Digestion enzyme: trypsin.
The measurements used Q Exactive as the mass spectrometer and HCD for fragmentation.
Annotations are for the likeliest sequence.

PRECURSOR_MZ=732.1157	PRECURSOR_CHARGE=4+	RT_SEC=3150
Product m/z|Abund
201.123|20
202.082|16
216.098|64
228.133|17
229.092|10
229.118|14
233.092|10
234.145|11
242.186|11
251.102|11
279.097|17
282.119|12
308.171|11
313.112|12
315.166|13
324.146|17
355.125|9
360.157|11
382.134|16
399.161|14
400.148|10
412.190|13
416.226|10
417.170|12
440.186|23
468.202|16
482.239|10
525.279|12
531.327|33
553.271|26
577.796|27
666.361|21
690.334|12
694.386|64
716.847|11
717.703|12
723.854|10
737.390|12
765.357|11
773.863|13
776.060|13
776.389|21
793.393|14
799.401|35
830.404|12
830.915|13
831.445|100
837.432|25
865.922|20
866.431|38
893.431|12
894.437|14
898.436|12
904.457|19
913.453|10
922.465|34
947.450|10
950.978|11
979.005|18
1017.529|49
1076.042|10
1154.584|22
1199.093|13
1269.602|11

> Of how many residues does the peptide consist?
Residue count: 25.

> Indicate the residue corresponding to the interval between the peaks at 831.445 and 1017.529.
The difference is 186.084, which corresponds to tryptophan (W), residue mass 186.079.

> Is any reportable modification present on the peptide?
Yes. Modification(s): carbamidomethylation on H9.

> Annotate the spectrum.
- 201.12: int. SI
- 202.08: int. NS
- 216.10: b2
- 228.13: int. LN
- 229.09: int. NN
- 233.09: int. YS-H2O
- 251.10: int. YS
- 279.10: int. YD
- 282.12: int. SH[Carbamidomethyl]
- 308.17: int. H[Carbamidomethyl]I
- 313.11: b3-NH3
- 315.17: int. NSI
- 324.15: int. HW
- 399.16: b4-H2O
- 400.15: b4-NH3
- 416.23: y7 2+
- 417.17: b4
- 440.19: int. ASSH[Carbamidomethyl]
- 531.33: y5
- 577.80: y9 2+
- 694.39: y6
- 716.85: y11 2+
- 717.70: y17 3+
- 773.86: y12 2+
- 799.40: y20 3+
- 830.40: y13 2+
- 831.45: y7
- 865.92: y14 2+
- 866.43: y14 2+ 13C
- 913.45: y15-H2O 2+
- 922.47: y15 2+
- 979.01: y16 2+
- 1017.53: y8
- 1076.04: y17 2+
- 1154.58: y9
- 1269.60: y10

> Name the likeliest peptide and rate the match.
{"TNNSIASSH[Carbamidomethyl]ILALNYDHWHYSVVAR": 0.85}

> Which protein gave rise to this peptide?
Nucleoside-specific channel-forming protein Tsx (tsx, P0A928), residues 232 to 256.

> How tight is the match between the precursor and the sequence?
Calculated m/z: 732.1152; error: +0.7 ppm.